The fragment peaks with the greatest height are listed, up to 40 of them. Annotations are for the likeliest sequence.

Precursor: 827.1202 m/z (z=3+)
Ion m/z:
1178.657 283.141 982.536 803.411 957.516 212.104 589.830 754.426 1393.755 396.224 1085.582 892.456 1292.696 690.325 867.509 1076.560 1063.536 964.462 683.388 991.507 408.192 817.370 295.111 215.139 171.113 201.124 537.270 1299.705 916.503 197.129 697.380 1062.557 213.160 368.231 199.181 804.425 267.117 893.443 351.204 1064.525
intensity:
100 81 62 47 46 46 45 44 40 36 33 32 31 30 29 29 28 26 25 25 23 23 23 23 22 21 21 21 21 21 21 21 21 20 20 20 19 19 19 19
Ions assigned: y6 683.388; y7 +A 754.426; y8 +I 867.509; y9 +D 982.536; y11 +PV 1178.657; y11++ 589.830; y12 +N 1292.696; y13 +T 1393.755; y13++ 697.380; y17++ 957.516; b2 +VA 171.113; int(APN) 283.141; int(PNAI) 396.224
Leading candidate: VAPNAIYMLITNPVDIATHVAQK
Confidence: good
Other contenders: none found
PTMs: none; Error: +3.3 ppm; Matched intensity: 46%; Order taken from the database: V1-A2, P3-I6, Y7-I10, P13-V14, T18-K23

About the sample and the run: The digest was prepared with trypsin.